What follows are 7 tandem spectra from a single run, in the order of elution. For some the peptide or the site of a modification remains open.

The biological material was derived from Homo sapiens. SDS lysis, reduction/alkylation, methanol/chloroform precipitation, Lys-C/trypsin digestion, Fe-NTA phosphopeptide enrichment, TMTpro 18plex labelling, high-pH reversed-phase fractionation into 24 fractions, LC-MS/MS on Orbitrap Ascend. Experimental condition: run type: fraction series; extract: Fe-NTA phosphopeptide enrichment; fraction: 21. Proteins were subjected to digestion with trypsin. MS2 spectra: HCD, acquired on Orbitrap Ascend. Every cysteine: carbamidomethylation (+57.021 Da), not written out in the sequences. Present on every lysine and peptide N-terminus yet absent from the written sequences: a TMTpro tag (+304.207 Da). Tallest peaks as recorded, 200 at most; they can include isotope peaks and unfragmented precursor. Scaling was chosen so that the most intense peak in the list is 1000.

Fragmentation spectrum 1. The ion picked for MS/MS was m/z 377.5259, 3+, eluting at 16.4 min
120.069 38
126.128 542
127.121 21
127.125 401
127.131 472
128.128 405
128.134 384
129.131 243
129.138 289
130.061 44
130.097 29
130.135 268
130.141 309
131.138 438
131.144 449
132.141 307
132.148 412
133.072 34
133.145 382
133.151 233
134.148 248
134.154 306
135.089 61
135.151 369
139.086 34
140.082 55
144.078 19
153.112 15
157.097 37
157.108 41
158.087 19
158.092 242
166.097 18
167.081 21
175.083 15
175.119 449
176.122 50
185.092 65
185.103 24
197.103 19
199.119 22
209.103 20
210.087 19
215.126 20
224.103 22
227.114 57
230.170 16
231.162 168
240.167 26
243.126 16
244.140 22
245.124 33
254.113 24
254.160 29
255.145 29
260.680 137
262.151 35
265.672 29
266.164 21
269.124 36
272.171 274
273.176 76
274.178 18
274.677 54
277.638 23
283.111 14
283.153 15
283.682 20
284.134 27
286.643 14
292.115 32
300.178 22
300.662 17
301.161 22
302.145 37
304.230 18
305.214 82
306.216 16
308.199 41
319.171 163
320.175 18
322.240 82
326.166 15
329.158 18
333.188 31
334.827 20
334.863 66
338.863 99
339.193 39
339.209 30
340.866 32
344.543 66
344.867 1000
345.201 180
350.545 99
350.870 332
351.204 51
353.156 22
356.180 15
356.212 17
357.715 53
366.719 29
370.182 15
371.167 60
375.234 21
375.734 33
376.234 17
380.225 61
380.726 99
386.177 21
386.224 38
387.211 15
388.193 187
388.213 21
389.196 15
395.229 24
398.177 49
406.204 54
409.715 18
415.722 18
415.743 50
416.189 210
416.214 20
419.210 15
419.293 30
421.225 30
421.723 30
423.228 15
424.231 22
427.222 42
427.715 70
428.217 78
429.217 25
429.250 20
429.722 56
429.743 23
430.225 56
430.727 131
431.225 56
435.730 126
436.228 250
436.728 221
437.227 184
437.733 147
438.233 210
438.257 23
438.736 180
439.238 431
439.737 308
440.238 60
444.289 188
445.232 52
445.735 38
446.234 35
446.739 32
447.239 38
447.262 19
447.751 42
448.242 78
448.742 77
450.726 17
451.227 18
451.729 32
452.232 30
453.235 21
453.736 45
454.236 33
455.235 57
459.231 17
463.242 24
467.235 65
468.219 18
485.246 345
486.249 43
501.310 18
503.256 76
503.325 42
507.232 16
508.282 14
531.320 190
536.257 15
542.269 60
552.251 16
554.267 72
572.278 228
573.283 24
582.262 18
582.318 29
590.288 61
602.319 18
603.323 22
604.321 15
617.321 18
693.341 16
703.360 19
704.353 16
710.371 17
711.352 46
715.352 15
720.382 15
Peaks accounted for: 175.119 (y1), 262.151 (y2), 319.171 (y3), 406.204 (y4), 503.256 (y5), 231.162 (b1 2+), 157.108 (y1-H2O), 158.092 (y1-NH3), 244.140 (y2-H2O), 245.124 (y2-NH3), 301.161 (y3-H2O), 302.145 (y3-NH3), 388.193 (y4-H2O), 485.246 (y5-H2O), 243.126 (y5-H2O 2+), 572.278 (y6-H3PO4), 286.643 (y6-H3PO4 2+), 265.672 (b2-H3PO4 2+), 357.715 (b4-H3PO4 2+), 386.224 (b5-H3PO4 2+), 429.743 (b6-H3PO4 2+), 344.867 (prec-H3PO4 3+), 305.214 (cleaved tag), 126.128 (tag reporter), 127.121 (tag reporter), 127.125 (tag reporter), 127.131 (tag reporter), 128.128 (tag reporter), 128.134 (tag reporter), 129.131 (tag reporter), 129.138 (tag reporter), 130.135 (tag reporter), 130.141 (tag reporter), 131.138 (tag reporter), 131.144 (tag reporter), 132.141 (tag reporter), 132.148 (tag reporter), 133.145 (tag reporter), 133.151 (tag reporter), 134.148 (tag reporter), 134.154 (tag reporter), 135.151 (tag reporter), 176.122 (y1 iso1), 306.216 (cleaved tag iso1), 320.175 (y3 iso1), 345.201 (prec-H3PO4 3+ iso1), 389.196 (y4-H2O iso1), 486.249 (y5-H2O iso1), 573.283 (y6-H3PO4 iso1)
Putative peptide: RS[Phospho]PSGSR [60%] / RSPS[Phospho]GSR [35%]
The doubt is over which residue is modified.

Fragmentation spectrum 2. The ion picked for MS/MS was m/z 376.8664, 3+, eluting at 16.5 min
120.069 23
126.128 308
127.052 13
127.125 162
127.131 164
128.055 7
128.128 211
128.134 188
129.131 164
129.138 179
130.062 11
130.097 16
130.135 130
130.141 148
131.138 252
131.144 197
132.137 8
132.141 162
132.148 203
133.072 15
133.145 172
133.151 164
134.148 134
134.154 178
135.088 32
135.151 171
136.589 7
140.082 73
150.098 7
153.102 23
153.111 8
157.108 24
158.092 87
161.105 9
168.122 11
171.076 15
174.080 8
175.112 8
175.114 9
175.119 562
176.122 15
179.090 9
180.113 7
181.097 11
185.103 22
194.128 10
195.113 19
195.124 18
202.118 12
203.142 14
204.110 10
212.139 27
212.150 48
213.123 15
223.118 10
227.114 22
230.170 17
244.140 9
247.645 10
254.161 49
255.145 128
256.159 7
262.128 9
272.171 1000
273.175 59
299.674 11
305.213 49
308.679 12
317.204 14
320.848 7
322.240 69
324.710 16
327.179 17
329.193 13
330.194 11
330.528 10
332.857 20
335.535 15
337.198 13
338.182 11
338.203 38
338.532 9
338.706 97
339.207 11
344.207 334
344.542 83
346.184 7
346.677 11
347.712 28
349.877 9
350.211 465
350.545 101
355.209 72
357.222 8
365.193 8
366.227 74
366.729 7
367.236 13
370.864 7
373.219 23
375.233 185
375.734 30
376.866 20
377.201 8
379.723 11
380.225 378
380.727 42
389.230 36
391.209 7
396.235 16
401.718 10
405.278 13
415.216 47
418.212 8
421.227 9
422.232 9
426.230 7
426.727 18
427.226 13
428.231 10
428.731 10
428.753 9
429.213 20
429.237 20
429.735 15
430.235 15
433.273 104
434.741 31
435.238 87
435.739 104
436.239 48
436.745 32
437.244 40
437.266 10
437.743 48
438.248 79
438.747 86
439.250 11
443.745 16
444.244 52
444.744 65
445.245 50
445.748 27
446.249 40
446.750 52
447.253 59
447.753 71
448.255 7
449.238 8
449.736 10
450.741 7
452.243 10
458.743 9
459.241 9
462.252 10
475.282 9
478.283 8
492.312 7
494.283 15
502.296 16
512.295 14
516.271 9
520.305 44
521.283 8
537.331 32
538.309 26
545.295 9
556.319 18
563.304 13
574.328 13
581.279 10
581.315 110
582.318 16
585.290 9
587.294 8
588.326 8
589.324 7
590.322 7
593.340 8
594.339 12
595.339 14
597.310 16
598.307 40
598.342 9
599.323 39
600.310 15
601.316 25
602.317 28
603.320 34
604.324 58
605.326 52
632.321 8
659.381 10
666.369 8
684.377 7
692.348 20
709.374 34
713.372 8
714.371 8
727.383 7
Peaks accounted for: 175.119 (y1), 272.171 (y2), 136.589 (y2 2+), 520.305 (b3), 338.706 (b4 2+), 429.213 (b5 2+), 157.108 (y1-H2O), 158.092 (y1-NH3), 254.161 (y2-H2O), 255.145 (y2-NH3), 355.209 (y3-H3PO4), 256.159 (y4-H3PO4 2+), 502.296 (b3-H2O), 659.381 (b4-NH3), 380.225 (b5-H3PO4 2+), 428.753 (b6-H3PO4 2+), 492.312 (a3), 344.207 (prec-H3PO4 3+), 370.864 (prec-H2O 3+), 376.866 (prec 3+), 305.213 (cleaved tag), 126.128 (tag reporter), 127.125 (tag reporter), 127.131 (tag reporter), 128.128 (tag reporter), 128.134 (tag reporter), 129.131 (tag reporter), 129.138 (tag reporter), 130.135 (tag reporter), 130.141 (tag reporter), 131.138 (tag reporter), 131.144 (tag reporter), 132.137 (tag reporter), 132.141 (tag reporter), 132.148 (tag reporter), 133.145 (tag reporter), 133.151 (tag reporter), 134.148 (tag reporter), 134.154 (tag reporter), 135.151 (tag reporter), 176.122 (y1 iso1), 273.175 (y2 iso1), 339.207 (b4 2+ iso1), 344.542 (prec-H3PO4 3+ iso1), 377.201 (prec 3+ iso1), 380.727 (b5-H3PO4 2+ iso1)
Putative peptide: GSART[Phospho]PR [85%]
Molecular formula: C37[13C]7H79N14[15N]2O16P | Theoretical neutral mass: 1127.5773 Da | Error: +0.1 ppm

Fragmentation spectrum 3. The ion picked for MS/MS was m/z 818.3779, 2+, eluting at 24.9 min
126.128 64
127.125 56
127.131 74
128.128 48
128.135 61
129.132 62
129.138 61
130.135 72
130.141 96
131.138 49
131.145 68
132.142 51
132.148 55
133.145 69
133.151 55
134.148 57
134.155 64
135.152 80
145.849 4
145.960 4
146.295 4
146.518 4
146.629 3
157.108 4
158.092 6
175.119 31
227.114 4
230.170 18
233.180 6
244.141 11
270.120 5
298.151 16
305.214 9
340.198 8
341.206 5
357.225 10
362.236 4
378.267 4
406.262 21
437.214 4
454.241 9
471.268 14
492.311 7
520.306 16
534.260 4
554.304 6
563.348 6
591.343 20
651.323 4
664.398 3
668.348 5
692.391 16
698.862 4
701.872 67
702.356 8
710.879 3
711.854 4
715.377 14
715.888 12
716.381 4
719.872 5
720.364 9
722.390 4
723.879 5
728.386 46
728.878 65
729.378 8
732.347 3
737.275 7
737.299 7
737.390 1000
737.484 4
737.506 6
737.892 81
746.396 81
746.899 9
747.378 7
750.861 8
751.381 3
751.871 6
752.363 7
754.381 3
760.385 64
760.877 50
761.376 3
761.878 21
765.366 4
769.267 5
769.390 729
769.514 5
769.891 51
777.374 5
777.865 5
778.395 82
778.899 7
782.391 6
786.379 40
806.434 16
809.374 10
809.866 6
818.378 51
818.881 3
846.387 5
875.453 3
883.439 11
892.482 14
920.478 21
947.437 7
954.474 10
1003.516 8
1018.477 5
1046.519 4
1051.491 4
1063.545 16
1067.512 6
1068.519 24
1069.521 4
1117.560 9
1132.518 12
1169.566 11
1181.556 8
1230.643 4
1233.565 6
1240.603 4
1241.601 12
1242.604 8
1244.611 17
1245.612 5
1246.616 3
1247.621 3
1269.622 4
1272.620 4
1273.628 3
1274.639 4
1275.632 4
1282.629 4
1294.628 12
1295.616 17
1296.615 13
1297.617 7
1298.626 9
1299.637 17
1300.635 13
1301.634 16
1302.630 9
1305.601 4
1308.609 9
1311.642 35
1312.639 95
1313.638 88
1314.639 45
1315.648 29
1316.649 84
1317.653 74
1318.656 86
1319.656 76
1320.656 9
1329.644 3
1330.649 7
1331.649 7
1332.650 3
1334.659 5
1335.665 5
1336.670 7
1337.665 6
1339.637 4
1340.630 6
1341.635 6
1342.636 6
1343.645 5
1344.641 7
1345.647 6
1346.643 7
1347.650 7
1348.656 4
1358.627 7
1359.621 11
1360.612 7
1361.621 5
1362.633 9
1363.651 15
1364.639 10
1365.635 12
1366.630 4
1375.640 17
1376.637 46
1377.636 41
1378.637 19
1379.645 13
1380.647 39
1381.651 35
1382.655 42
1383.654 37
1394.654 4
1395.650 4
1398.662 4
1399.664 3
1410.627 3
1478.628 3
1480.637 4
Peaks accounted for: 175.119 (y1), 406.262 (b1), 520.306 (b2), 591.343 (b3), 692.391 (b4), 806.434 (b5), 920.478 (b6), 1067.512 (b7), 1181.556 (b8), 1294.628 (b9), 157.108 (y1-H2O), 158.092 (y1-NH3), 244.141 (y2-H3PO4), 357.225 (y3-H3PO4), 471.268 (y4-H3PO4), 732.347 (y6-H3PO4), 846.387 (y7-H3PO4), 947.437 (y8-H3PO4), 1018.477 (y9-H3PO4), 1132.518 (y10-H3PO4), 1003.516 (b7-CH4SO), 1117.560 (b8-CH4SO), 1230.643 (b9-CH4SO), 1363.651 (b10-H3PO4), 378.267 (a1), 492.311 (a2), 563.348 (a3), 664.398 (a4), 892.482 (a6), 769.390 (prec-H3PO4 2+), 786.379 (prec-CH4SO 2+), 809.374 (prec-H2O 2+), 809.866 (prec-NH3 2+), 818.378 (prec 2+), 305.214 (cleaved tag), 126.128 (tag reporter), 127.125 (tag reporter), 127.131 (tag reporter), 128.128 (tag reporter), 128.135 (tag reporter), 129.132 (tag reporter), 129.138 (tag reporter), 130.135 (tag reporter), 130.141 (tag reporter), 131.138 (tag reporter), 131.145 (tag reporter), 132.142 (tag reporter), 132.148 (tag reporter), 133.145 (tag reporter), 133.151 (tag reporter), 134.148 (tag reporter), 134.155 (tag reporter), 135.152 (tag reporter), 769.891 (prec-H3PO4 2+ iso1), 818.881 (prec 2+ iso1)
Putative peptide: TNATNNM[Oxidation]NLS[Phospho]R [99%]
Molecular formula: C55[13C]7H108N19[15N]2O26PS | Theoretical neutral mass: 1634.7408 Da | Error: +0.3 ppm

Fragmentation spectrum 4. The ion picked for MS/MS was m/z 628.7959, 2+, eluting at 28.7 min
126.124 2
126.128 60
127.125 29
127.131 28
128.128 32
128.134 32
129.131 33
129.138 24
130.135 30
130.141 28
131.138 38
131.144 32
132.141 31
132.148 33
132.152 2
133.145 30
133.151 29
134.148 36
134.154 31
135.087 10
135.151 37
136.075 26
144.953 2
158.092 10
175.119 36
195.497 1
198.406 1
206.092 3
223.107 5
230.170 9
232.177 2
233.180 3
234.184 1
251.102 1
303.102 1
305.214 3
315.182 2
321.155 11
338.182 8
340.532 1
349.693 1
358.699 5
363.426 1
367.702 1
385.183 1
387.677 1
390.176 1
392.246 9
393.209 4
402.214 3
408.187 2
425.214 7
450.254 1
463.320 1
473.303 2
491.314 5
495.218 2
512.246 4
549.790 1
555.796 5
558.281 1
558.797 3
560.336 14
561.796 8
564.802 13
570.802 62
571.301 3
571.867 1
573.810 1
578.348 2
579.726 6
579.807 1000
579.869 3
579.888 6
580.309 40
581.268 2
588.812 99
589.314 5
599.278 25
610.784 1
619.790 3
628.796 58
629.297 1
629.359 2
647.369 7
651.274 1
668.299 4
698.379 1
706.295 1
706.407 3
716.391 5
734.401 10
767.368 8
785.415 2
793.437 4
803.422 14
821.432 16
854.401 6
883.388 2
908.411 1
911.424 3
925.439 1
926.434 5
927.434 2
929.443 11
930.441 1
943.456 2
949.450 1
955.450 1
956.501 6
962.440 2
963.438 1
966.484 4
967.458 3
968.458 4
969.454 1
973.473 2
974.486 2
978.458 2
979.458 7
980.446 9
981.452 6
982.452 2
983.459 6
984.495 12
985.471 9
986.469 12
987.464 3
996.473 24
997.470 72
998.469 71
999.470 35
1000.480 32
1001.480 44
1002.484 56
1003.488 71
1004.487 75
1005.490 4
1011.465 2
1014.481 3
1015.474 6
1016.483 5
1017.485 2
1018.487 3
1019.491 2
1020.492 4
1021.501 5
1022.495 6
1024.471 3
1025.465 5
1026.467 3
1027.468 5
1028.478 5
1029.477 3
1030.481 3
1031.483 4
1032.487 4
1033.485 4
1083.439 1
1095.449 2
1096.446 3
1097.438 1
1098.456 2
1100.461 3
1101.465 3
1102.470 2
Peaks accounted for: 175.119 (y1), 338.182 (y2), 425.214 (y3), 512.246 (y4), 599.278 (y5), 158.092 (y1-NH3), 321.155 (y2-NH3), 408.187 (y3-NH3), 495.218 (y4-NH3), 581.268 (y5-H2O), 668.299 (y6-H2O), 767.368 (y7-H2O), 473.303 (b2-H3PO4), 560.336 (b3-H3PO4), 647.369 (b4-H3PO4), 734.401 (b5-H3PO4), 821.432 (b6-H3PO4), 984.495 (b7-H3PO4), 579.807 (prec-H3PO4 2+), 619.790 (prec-H2O 2+), 628.796 (prec 2+), 223.107 (internal-SY-CO), 251.102 (internal-SY), 136.075 (Imm-Y), 305.214 (cleaved tag), 126.124 (tag reporter), 126.128 (tag reporter), 127.125 (tag reporter), 127.131 (tag reporter), 128.128 (tag reporter), 128.134 (tag reporter), 129.131 (tag reporter), 129.138 (tag reporter), 130.135 (tag reporter), 130.141 (tag reporter), 131.138 (tag reporter), 131.144 (tag reporter), 132.141 (tag reporter), 132.148 (tag reporter), 132.152 (tag reporter), 133.145 (tag reporter), 133.151 (tag reporter), 134.148 (tag reporter), 134.154 (tag reporter), 135.151 (tag reporter), 580.309 (prec-H3PO4 2+ iso1), 629.297 (prec 2+ iso1)
Putative peptide: S[Phospho]VSSSSYR [55%] / SVS[Phospho]SSSYR [35%]
The doubt is over which residue is modified.

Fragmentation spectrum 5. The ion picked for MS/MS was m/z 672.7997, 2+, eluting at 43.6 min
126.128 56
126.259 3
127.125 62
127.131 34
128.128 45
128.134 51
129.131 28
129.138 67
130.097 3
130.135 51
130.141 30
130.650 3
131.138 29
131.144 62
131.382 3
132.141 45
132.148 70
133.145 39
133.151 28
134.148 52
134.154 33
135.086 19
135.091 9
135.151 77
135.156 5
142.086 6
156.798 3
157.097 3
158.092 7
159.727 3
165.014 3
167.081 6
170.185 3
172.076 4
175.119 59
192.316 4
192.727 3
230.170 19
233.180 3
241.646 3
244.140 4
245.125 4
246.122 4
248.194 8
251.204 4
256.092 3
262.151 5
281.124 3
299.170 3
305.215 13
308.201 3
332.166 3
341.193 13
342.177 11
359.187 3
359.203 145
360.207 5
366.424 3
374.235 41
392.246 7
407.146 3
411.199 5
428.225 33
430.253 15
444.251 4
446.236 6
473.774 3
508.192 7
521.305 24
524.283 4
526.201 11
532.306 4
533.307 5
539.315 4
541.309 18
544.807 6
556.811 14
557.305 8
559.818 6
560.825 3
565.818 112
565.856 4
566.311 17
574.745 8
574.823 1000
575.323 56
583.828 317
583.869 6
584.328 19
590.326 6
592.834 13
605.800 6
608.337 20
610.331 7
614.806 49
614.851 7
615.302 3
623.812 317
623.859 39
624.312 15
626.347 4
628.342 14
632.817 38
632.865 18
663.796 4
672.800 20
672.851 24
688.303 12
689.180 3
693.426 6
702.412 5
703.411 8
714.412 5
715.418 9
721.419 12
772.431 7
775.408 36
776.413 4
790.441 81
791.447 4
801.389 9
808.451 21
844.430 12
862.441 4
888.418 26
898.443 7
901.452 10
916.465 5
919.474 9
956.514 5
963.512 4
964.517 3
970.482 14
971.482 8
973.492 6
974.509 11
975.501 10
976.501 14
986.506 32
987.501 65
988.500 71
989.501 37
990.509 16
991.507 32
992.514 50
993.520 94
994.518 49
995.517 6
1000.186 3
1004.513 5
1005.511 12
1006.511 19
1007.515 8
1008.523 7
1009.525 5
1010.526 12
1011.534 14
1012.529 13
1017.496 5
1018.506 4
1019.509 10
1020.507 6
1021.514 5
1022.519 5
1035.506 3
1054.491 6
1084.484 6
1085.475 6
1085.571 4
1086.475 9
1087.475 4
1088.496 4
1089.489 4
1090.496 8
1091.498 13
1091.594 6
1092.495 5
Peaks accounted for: 175.119 (y1), 262.151 (y2), 359.203 (y3), 526.201 (y4), 158.092 (y1-NH3), 244.140 (y2-H2O), 245.125 (y2-NH3), 341.193 (y3-H2O), 342.177 (y3-NH3), 428.225 (y4-H3PO4), 508.192 (y4-H2O), 541.309 (y5-H3PO4), 628.342 (y6-H3PO4), 775.408 (y7-H3PO4), 521.305 (b2-H3PO4), 608.337 (b3-H3PO4), 688.303 (b3-H2O), 721.419 (b4-H3PO4), 801.389 (b4-H2O), 888.418 (b5-H3PO4), 623.812 (prec-H3PO4 2+), 663.796 (prec-H2O 2+), 672.800 (prec 2+), 305.215 (cleaved tag), 126.128 (tag reporter), 127.125 (tag reporter), 127.131 (tag reporter), 128.128 (tag reporter), 128.134 (tag reporter), 129.131 (tag reporter), 129.138 (tag reporter), 130.135 (tag reporter), 130.141 (tag reporter), 131.138 (tag reporter), 131.144 (tag reporter), 132.141 (tag reporter), 132.148 (tag reporter), 133.145 (tag reporter), 133.151 (tag reporter), 134.148 (tag reporter), 134.154 (tag reporter), 135.151 (tag reporter), 135.156 (tag reporter), 360.207 (y3 iso1), 624.312 (prec-H3PO4 2+ iso1), 776.413 (y7-H3PO4 iso1)
Putative peptide: S[Phospho]FSIS[Phospho]PSR [98%]
Molecular formula: C46[13C]7H88N12[15N]2O22P2 | Theoretical neutral mass: 1343.5848 Da | Error: +0.0 ppm

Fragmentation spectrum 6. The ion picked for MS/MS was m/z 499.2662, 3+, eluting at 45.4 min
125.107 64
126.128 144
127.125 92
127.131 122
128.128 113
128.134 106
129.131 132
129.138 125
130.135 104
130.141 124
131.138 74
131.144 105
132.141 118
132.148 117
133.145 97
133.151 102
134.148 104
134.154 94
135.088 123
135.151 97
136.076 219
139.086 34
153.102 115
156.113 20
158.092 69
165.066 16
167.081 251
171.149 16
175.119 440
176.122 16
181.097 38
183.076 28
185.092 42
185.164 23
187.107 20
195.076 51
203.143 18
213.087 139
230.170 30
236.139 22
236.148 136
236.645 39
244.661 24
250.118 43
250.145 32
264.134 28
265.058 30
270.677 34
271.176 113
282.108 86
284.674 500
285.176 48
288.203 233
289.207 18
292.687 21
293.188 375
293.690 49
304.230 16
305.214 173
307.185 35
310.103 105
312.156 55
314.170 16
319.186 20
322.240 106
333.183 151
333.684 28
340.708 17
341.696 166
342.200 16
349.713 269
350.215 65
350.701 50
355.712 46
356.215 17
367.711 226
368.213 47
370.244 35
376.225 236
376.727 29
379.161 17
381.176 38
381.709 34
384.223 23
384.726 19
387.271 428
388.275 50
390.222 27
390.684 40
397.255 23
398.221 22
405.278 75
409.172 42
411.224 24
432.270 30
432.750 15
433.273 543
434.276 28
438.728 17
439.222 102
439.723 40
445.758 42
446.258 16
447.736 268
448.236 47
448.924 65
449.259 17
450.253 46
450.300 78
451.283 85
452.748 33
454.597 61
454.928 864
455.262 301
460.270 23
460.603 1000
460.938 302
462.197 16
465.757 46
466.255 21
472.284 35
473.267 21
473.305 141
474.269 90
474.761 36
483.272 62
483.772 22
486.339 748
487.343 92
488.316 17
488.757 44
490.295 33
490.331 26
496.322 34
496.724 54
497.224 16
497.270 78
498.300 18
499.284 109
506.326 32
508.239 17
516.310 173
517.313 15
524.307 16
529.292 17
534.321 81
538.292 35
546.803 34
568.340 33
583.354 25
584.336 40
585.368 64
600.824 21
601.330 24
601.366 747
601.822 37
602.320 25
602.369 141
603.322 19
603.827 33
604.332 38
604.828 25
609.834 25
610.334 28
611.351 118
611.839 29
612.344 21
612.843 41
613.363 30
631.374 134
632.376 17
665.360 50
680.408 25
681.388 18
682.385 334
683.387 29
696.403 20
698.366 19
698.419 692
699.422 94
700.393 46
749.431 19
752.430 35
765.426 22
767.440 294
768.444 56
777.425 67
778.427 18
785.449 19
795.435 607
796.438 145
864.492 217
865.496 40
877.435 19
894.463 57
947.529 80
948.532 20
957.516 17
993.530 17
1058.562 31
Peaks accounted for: 175.119 (y1), 288.203 (y2), 387.271 (y3), 486.339 (y4), 601.366 (y5), 698.419 (y6), 349.713 (y6 2+), 433.273 (b1), 534.321 (b2), 631.374 (b3), 158.092 (y1-NH3), 271.176 (y2-NH3), 370.244 (y3-NH3), 583.354 (y5-H2O), 584.336 (y5-NH3), 680.408 (y6-H2O), 681.388 (y6-NH3), 340.708 (y6-H2O 2+), 767.440 (y7-H3PO4), 384.223 (y7-H3PO4 2+), 864.492 (y8-H3PO4), 432.750 (y8-H3PO4 2+), 483.272 (y9-H3PO4 2+), 516.310 (b2-H2O), 613.363 (b3-H2O), 700.393 (b4-H3PO4), 405.278 (a1), 506.326 (a2), 312.156 (internal-PDV), 314.170 (internal-DVV), 411.224 (internal-PDVV), 524.307 (internal-PDVVL), 305.214 (cleaved tag), 126.128 (tag reporter), 127.125 (tag reporter), 127.131 (tag reporter), 128.128 (tag reporter), 128.134 (tag reporter), 129.131 (tag reporter), 129.138 (tag reporter), 130.135 (tag reporter), 130.141 (tag reporter), 131.138 (tag reporter), 131.144 (tag reporter), 132.141 (tag reporter), 132.148 (tag reporter), 133.145 (tag reporter), 133.151 (tag reporter), 134.148 (tag reporter), 134.154 (tag reporter), 135.151 (tag reporter), 176.122 (y1 iso1), 289.207 (y2 iso1), 350.215 (y6 2+ iso1), 384.726 (y7-H3PO4 2+ iso1), 388.275 (y3 iso1), 434.276 (b1 iso1), 483.772 (y9-H3PO4 2+ iso1), 487.343 (y4 iso1), 517.313 (b2-H2O iso1), 602.369 (y5 iso1), 632.376 (b3 iso1), 699.422 (y6 iso1), 768.444 (y7-H3PO4 iso1), 865.496 (y8-H3PO4 iso1)
Putative peptide: QTPS[Phospho]PDVVLR [98%]
Molecular formula: C56[13C]7H108N15[15N]2O22P | Theoretical neutral mass: 1494.7768 Da | Error: -0.0 ppm

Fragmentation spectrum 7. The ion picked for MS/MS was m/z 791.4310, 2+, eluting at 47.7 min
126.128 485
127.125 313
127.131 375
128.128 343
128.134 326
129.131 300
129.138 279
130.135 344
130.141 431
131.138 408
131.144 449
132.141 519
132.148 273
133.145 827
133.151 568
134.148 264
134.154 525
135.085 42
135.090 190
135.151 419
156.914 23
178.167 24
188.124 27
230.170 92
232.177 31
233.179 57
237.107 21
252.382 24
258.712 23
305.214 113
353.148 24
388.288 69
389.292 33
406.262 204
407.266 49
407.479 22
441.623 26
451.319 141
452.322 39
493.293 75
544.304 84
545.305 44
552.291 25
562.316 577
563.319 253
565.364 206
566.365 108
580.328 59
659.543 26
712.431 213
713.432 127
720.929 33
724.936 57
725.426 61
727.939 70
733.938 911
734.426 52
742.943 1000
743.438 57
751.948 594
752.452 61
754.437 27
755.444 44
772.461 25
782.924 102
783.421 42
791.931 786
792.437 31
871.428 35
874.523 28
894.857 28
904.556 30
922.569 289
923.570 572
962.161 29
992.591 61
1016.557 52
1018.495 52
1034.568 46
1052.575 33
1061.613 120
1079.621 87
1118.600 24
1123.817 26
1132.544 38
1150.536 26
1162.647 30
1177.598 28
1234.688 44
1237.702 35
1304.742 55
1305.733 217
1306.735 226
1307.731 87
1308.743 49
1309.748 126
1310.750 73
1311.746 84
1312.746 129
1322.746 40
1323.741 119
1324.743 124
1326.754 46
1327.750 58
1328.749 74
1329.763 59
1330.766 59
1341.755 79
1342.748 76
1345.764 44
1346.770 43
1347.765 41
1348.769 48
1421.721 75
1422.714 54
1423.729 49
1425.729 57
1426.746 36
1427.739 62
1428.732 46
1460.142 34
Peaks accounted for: 451.319 (y1), 565.364 (y2), 712.431 (y3), 922.569 (y5), 406.262 (b1), 493.293 (b2), 562.316 (b3-H3PO4), 305.214 (cleaved tag), 126.128 (tag reporter), 127.125 (tag reporter), 127.131 (tag reporter), 128.128 (tag reporter), 128.134 (tag reporter), 129.131 (tag reporter), 129.138 (tag reporter), 130.135 (tag reporter), 130.141 (tag reporter), 131.138 (tag reporter), 131.144 (tag reporter), 132.141 (tag reporter), 132.148 (tag reporter), 133.145 (tag reporter), 133.151 (tag reporter), 134.148 (tag reporter), 134.154 (tag reporter), 135.151 (tag reporter), 407.266 (b1 iso1), 452.322 (y1 iso1), 563.319 (b3-H3PO4 iso1), 566.365 (y2 iso1), 713.432 (y3 iso1)
Putative peptide: TSS[Phospho]PLFNK [99%]
Molecular formula: C56[13C]14H115N12[15N]4O22P | Theoretical neutral mass: 1580.8461 Da | Error: +0.9 ppm